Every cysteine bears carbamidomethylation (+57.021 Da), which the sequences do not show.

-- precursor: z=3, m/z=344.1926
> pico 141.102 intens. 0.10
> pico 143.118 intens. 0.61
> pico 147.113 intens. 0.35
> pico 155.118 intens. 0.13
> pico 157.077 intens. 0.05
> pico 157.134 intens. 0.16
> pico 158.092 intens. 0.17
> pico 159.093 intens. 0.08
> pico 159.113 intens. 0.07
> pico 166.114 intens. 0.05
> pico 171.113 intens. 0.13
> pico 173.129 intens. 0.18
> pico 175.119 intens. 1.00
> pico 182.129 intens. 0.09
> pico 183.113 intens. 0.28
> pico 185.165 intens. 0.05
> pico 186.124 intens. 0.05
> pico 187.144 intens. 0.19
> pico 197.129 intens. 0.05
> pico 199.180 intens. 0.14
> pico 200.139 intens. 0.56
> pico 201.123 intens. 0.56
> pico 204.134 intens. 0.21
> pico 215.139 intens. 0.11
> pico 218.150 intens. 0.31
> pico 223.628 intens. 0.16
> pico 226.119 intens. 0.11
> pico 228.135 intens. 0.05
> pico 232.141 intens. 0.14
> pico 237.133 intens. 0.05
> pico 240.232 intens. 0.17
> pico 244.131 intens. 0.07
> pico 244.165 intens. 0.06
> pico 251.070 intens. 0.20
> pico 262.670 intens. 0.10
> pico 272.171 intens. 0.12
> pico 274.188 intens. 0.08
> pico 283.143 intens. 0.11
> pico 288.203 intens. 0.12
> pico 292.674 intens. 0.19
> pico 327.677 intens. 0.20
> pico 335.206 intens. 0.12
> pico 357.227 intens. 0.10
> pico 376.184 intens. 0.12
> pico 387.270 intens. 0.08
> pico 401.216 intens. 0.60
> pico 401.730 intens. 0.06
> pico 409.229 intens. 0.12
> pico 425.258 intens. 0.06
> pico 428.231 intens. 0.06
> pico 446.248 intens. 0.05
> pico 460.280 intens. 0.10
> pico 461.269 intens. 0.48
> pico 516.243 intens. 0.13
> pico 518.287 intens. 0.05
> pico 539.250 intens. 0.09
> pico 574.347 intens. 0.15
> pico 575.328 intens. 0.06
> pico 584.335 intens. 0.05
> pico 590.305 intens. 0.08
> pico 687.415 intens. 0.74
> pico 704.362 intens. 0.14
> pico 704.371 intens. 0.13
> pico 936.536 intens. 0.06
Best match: DIDLKN(+0.98)RR 90%; or DIDLKNR(+0.98)R 5%
The peaks do not settle the modification site.
Elemental formula: C42H75N15O15; Calculated mass: 1029.5567 Da; Precursor error: -0.7 ppm; Backbone bonds with an ion: 5 of 7; Precursor neutral mass: 1029.556 Da; Order not fixed by the main ion series: D1-I2, D3-L4
Fragment annotation for the first candidate: y1-NH3 158.092, y2²⁺ 166.114, y1 175.119, a2 201.123, y3²⁺ 223.628, y6²⁺ 401.730, y3 446.248, y4 574.347

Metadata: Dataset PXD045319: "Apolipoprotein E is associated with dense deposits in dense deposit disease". Biological source: Homo sapiens. Protein digestion was performed with trypsin.